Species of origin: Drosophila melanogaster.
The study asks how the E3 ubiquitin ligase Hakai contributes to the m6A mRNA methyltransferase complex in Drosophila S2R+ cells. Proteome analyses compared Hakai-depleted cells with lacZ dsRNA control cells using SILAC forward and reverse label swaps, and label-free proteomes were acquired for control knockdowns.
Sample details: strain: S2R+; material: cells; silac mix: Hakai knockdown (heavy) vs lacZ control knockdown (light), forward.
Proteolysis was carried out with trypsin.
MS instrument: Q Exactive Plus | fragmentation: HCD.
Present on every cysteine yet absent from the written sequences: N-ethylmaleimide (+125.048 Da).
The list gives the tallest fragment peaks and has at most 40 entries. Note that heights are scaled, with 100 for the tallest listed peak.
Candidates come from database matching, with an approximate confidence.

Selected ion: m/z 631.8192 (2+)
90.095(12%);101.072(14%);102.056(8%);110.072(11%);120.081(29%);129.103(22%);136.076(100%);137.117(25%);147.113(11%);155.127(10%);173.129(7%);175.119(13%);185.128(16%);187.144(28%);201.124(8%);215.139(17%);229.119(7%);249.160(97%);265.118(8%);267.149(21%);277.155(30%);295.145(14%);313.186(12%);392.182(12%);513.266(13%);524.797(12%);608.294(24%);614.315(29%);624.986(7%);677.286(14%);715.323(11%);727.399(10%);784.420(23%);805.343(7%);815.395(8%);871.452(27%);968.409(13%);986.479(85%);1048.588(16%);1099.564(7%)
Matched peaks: 185.13 y1, 313.19 y2, 513.27 y4, 614.32 y5, 727.40 y6, 784.42 y7, 871.45 y8, 986.48 y9, 1099.56 y10, 277.16 b2, 392.18 b3, 249.16 a2, 187.14 int LT-CO, 201.12 int LD-CO, 215.14 int LT, 229.12 int LD, 101.07 Imm-Q, 102.06 Imm-E, 136.08 Imm-Y
Peptide: YLDSGLTAEQR[Label:13C(6)15N(4)]
ID confidence: 99%
Modified residues: a heavy SILAC label on R11; Formula: C47[13C]6H85N11[15N]4O20; Monoisotopic mass: 1261.6178 Da; Precursor mass error: +4.8 ppm; Bonds covered: 9 of 10; Measured neutral mass: 1261.624 Da; Order not shown by the fragments: A8-E9